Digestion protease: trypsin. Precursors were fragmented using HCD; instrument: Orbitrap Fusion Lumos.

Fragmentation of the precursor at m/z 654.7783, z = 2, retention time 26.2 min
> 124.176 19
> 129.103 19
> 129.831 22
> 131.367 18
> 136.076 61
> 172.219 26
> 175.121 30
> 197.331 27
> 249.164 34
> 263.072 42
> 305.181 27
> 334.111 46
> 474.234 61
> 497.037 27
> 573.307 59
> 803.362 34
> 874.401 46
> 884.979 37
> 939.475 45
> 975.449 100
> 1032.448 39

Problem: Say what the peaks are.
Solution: y1 +R 175.121 | y4 +PSD 474.234 | y5 +V 573.307 | y7 +N[+0.9840]D 803.362 | y8 +A 874.401 | y9 +T 975.449 | b2 +M[+15.9949]D 263.072 | b3 +A 334.111

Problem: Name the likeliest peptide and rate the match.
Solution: M[+15.9949]DATAN[+0.9840]DVPSDR (confidence 0.95)

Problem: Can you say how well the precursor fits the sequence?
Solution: Since the calculated m/z is 654.7723, the error works out to +9.2 ppm.

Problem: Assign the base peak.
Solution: m/z 975.449 = y9; the last 9 residues (TANDVPSDR), charge 1+.

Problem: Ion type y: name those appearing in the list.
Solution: y1, y4, y5, y7, y8 and y9.